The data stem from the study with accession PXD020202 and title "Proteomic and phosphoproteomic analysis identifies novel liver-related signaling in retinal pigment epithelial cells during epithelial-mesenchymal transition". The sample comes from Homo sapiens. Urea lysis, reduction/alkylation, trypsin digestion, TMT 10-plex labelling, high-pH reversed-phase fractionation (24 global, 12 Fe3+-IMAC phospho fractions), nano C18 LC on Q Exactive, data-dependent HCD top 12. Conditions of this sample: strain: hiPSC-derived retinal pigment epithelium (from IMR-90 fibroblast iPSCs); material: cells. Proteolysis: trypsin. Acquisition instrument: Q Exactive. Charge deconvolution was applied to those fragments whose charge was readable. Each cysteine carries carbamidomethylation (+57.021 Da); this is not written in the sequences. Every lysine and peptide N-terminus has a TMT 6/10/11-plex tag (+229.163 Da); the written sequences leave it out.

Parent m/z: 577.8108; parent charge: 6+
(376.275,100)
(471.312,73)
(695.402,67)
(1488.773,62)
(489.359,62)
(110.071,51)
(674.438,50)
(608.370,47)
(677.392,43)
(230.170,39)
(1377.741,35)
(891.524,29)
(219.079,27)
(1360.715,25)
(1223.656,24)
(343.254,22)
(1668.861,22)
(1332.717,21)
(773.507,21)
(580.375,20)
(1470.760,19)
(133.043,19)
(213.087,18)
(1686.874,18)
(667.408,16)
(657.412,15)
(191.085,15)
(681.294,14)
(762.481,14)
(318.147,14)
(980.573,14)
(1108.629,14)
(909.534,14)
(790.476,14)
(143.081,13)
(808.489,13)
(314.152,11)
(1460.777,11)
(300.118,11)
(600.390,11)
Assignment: IQHSITAQDHQPTPDSCIISMVVGQLK - 0.99
PTMs: only the fixed ones; Formula: C144[13C]8H251N39[15N]2O46S2; Monoisotopic mass: 3460.8212 Da; Bonds covered: 16 of 26; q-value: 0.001; Measured neutral mass: 3460.821 Da
Ion assignments: H immonium (110.071), C(cam) immonium (133.043), int SM-CO (191.085), int PD (213.087), int SM (219.079), intact tag (230.170), int PDS (300.118), int SMV (318.147), b1 (343.254), y1 (376.275), b2 (471.312), y2 (489.359), a3 (580.375), y3-NH3 (600.390), b3 (608.370), y4-NH3 (657.412), a4 (667.408), y4 (674.438), b4-H2O (677.392), b4 (695.402), y5 (773.507), b5-H2O (790.476), b5 (808.489), b6-H2O (891.524), b6 (909.534), b7 (980.573), b8 (1108.629), b9 (1223.656), a10 (1332.717), b10 (1360.715), a11 (1460.777), b11-H2O (1470.760), b11 (1488.773), b13-H2O (1668.861), b13 (1686.874)